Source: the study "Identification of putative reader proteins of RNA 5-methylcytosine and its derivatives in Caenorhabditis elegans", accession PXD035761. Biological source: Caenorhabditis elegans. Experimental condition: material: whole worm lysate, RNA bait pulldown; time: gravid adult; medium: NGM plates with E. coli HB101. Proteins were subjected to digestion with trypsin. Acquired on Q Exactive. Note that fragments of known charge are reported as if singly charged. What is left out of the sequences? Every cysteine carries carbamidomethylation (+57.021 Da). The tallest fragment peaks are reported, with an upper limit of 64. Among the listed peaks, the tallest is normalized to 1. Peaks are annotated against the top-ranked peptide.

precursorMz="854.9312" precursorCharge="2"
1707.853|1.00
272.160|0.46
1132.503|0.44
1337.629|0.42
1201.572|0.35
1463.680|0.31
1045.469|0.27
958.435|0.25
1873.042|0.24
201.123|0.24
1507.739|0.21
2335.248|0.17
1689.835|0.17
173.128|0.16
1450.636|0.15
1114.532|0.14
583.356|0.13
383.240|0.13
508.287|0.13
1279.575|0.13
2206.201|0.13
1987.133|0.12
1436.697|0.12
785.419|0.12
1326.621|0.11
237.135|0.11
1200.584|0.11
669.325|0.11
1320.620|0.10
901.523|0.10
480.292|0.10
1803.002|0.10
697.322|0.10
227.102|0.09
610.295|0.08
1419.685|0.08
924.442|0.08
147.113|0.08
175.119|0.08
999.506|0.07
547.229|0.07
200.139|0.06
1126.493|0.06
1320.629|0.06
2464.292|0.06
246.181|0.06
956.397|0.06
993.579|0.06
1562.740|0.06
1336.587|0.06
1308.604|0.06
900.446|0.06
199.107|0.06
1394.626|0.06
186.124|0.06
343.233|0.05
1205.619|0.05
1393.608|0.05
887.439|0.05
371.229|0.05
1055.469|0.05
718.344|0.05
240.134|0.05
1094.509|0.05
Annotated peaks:
147.113 → y1
246.181 → y2
383.240 → y3
583.356 → y5
785.419 → y7
900.446 → y8
999.506 → y9
1114.532 → y10
1201.572 → y11
201.123 → b2
272.160 → b3
371.229 → b4
508.287 → b5
924.442 → b9
1126.493 → b11
1326.621 → b13
1463.680 → b14
1562.740 → b15
1320.620 → y12-H2O
1419.685 → y13-H2O
1308.604 → b13-H2O
173.128 → a2
343.233 → a4
480.292 → a5
Putative IDs:
1. TVAVHSDVDSN(deam)SLHVK: 0.99
Mods: deamidation on N11
Theoretical neutral mass: 1707.8428 Da
Source protein: Propionyl-CoA carboxylase alpha chain, mitochondrial (pcca-1, Q19842)
Residues: 75-90
Species: Caenorhabditis elegans